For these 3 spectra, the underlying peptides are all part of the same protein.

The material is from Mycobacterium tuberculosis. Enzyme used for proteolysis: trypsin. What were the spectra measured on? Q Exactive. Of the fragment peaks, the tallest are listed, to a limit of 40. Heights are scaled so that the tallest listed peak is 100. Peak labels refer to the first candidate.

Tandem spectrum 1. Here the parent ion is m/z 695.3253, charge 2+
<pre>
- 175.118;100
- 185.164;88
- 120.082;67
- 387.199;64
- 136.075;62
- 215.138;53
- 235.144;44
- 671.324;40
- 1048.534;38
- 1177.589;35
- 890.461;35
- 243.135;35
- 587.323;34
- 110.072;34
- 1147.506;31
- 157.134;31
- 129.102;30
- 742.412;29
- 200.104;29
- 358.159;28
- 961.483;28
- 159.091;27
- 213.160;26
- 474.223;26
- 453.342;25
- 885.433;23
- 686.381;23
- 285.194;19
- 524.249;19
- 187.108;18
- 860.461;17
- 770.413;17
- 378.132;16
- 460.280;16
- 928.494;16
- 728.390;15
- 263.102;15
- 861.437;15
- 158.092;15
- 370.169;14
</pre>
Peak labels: y1 (175.12), y3 (387.20), y4 (524.25), y5 (671.32), y7 (885.43), y9 (1147.51), b2 (243.14), b3 (358.16), y1-17 (158.09), y3-17 (370.17), a2 (215.14), internal DF (263.10), immonium H (110.07), immonium F (120.08)
What it could be:
* LEDFDVFHPDR | 0.99

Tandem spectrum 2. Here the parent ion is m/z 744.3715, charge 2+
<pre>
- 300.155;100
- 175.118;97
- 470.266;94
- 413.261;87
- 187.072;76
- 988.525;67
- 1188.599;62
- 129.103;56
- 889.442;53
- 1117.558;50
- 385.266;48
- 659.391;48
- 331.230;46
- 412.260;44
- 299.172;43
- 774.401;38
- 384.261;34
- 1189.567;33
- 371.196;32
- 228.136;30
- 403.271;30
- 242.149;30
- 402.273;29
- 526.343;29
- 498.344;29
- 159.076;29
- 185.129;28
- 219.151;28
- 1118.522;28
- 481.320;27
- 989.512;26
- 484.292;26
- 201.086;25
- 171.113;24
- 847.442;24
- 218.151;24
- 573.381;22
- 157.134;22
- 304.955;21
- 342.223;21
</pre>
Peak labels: y1 (175.12), y5 (659.39), y6 (774.40), y7 (889.44), y8 (988.53), y9 (1117.56), y10 (1188.60), b2 (187.07), b3 (300.16), b4 (371.20), a2 (159.08)
What it could be:
* DALAEVDDKQLDR | 0.99

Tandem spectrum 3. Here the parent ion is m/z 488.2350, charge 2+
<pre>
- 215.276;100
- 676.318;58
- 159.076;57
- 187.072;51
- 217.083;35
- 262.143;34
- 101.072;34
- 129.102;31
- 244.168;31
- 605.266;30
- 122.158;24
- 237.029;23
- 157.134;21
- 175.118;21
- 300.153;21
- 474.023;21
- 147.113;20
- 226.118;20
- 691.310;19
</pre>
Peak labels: y1 (147.11), y2 (262.14), y5 (605.27), y6 (676.32), b2 (187.07), b3 (300.15), y1-18 (129.10), a2 (159.08)
What it could be:
* DALAEVDDK | 0.99

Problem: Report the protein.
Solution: Signal recognition particle protein (ffh, P9WGD7).

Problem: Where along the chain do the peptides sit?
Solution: LEDFDVFHPDR (285-295), DALAEVDDK (367-375), DALAEVDDKQLDR (367-379).

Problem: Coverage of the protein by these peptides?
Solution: The sequence coverage is 24 of 525 residues, equal to 5%.